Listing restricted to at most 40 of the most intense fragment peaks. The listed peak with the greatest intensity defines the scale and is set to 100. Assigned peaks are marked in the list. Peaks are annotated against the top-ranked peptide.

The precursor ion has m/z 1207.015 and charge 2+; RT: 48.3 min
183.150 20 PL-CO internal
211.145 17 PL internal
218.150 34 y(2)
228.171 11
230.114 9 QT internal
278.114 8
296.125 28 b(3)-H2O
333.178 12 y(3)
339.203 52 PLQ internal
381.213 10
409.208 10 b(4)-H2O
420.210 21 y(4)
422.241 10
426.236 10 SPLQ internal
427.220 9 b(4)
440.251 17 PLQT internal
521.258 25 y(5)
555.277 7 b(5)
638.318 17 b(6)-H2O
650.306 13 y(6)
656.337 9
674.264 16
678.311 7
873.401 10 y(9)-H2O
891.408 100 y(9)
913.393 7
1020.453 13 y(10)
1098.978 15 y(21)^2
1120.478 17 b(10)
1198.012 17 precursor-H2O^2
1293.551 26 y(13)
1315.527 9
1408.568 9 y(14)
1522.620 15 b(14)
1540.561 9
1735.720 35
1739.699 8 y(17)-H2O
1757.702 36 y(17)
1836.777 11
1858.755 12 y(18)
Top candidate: ESPLQTPTEDGSEEPGSETSDAK with a sodium ion in place of a proton (+21.982 Da); the site is not settled (fairly confident, 90%)
Organism: Homo sapiens

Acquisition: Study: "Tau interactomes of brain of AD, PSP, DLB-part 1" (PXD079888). The biological source of the sample is Homo sapiens. Conditions of this sample: material: postmortem brain; clinical group: dementia with Lewy bodies; treatment: pull-down with T18 anti-misfolded tau antibody. Proteins were proteolysed with trypsin. Instrument: Q Exactive, HCD.